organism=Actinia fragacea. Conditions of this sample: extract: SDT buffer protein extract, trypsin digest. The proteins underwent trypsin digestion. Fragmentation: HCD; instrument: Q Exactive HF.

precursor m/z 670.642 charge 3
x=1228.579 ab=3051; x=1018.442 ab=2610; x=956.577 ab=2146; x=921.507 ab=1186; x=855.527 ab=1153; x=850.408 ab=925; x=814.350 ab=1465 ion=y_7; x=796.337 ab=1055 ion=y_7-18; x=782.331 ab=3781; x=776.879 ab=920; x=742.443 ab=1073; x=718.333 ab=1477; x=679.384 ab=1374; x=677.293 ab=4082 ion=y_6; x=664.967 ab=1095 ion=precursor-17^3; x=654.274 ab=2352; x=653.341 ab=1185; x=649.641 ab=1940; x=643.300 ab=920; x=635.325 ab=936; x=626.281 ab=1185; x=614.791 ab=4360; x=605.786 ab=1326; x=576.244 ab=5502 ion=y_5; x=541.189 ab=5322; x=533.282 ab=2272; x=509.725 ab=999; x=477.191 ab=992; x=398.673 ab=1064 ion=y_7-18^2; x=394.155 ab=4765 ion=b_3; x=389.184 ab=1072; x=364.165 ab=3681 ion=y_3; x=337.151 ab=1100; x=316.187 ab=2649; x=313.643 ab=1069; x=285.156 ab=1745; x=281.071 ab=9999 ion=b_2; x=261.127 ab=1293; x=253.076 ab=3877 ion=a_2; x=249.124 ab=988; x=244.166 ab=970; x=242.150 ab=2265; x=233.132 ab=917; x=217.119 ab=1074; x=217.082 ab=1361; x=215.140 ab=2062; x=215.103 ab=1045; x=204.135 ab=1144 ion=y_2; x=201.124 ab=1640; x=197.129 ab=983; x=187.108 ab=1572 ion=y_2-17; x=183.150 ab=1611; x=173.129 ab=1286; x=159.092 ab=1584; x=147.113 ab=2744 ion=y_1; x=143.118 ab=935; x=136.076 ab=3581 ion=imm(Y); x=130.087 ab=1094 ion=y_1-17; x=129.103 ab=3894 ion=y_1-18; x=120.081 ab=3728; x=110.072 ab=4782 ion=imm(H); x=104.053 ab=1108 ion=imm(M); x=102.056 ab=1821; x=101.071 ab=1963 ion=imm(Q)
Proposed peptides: {"C[Pyro-carbamidomethyl]HLMIQPLGYHTPDC[Carbamidomethyl]GK": "likely, 75%", "none of these": "long shot, 25%"}